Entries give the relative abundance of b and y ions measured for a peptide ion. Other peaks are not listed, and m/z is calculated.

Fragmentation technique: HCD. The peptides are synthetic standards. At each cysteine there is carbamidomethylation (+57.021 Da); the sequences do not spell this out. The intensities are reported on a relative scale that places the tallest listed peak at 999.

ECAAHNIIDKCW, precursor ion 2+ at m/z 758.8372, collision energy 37
205.097 171 y1+
290.081 318 b2+
342.132 44 b6++
361.118 293 b3+
365.128 999 y2+
398.674 26 b7++
432.155 121 b4+
493.223 216 y3+
543.263 61 y8++
569.214 446 b5+
608.250 171 y4+
656.792 98 b11++
683.257 915 b6+
796.341 702 b7+
834.418 39 y6+
909.425 260 b8+
948.461 57 y7+
1024.452 343 b9+
1085.520 83 y8+
1152.547 83 b10+
1156.557 32 y9+
1227.594 34 y10+

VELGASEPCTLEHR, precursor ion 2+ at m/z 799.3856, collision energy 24
175.119 64 y1+
229.118 238 b2+
312.178 114 y2+
342.202 55 b3+
399.224 29 b4+
441.220 93 y3+
456.721 62 y7++
470.261 75 b5+
554.305 24 y4+
557.293 38 b6+
564.759 46 y9++
600.277 40 y10++
628.788 285 y11++
655.352 35 y5+
685.330 954 y12++
686.336 132 b7+
749.851 146 y13++
815.383 29 y6+
912.436 999 y7+
1041.478 164 y8+
1128.510 387 y9+
1157.551 19 b11+
1199.547 103 y10+
1256.569 254 y11+
1286.593 30 b12+
1369.653 117 y12+
1423.652 18 b13+

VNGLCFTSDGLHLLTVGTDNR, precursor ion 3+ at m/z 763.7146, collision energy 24
175.119 106 y1+
214.119 172 b2+
271.140 185 b3+
289.162 137 y2+
384.224 70 b4+
505.237 51 y4+
562.258 107 y5+
563.304 55 y10++
648.357 93 y12++
749.386 163 y14++
762.374 119 y7+
799.910 339 y15++
864.443 112 b16++
873.444 559 y16++
875.458 129 y8+
953.460 999 y17++
1000.991 52 b19++
1010.002 103 y18++
1038.513 519 y19++
1095.534 93 y20++

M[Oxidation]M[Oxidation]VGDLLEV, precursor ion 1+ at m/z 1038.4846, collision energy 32
295.078 999 b2+
360.213 24 y3+
394.146 502 b3+
451.168 159 b4+
566.195 868 b5+
679.279 395 b6+
744.414 34 y7+
792.363 159 b7+
921.406 71 b8+

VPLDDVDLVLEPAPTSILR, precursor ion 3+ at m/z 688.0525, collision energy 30
175.119 96 y1+
197.128 22 b2+
343.713 349 y6++
427.758 139 y8++
540.266 87 b5+
589.367 40 y5+
686.420 374 y6+
754.362 109 b7+
757.457 63 y7+
854.509 999 y8+
867.446 401 b8+
966.514 271 b9+
983.552 130 y9+
1079.598 41 b10+
1096.636 41 y10+

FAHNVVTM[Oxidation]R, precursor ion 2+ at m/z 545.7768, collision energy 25
175.119 18 y1+
219.113 21 b2+
322.154 9 y2+
356.172 185 b3+
368.195 2 y6++
423.202 56 y3+
436.724 999 y7++
470.215 70 b4+
472.243 126 y8++
522.270 133 y4+
569.283 91 b5+
621.339 94 y5+
668.352 38 b6+
735.382 224 y6+
769.399 4 b7+
872.441 37 y7+
916.435 6 b8+
943.478 3 y8+

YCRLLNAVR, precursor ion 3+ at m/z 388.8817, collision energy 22
137.597 1 y2++
173.116 8 y3++
175.119 36 y1+
230.137 20 y4++
240.605 30 b3++
274.187 64 y2+
286.679 7 y5++
297.147 69 b4++
324.101 20 b2+
345.224 163 y3+
353.689 55 b5++
410.710 35 b6++
421.272 231 y7++
446.229 10 b7++
459.267 447 y4+
480.202 44 b3+
501.287 999 y8++
572.352 43 y5+
593.286 111 b4+
685.436 7 y6+
706.370 45 b5+
820.413 9 b6+
891.451 2 b7+

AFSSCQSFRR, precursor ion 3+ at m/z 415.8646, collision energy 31
175.119 211 y1+
219.113 56 b2+
427.208 60 y6++
470.725 137 y7++
514.241 999 y8++
565.320 25 y4+
587.775 170 y9++

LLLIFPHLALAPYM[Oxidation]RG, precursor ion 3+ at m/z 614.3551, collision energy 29
227.175 821 b2+
232.140 7 y2+
320.150 130 y5++
340.259 195 b3+
355.668 19 y6++
379.176 11 y3+
417.765 4 b7++
453.344 17 b4+
509.826 18 b9++
542.239 23 y4+
572.800 308 y10++
621.327 713 y11++
639.292 341 y5+
694.861 412 y12++
710.329 174 y6+
751.403 311 y13++
807.945 999 y14++
823.413 138 y7+
834.524 11 b7+
864.487 156 y15++
894.450 232 y8+
1007.534 120 y9+
1018.645 23 b9+
1131.729 12 b10+
1144.593 33 y10+
1202.766 12 b11+
1241.646 96 y11+
1388.714 14 y12+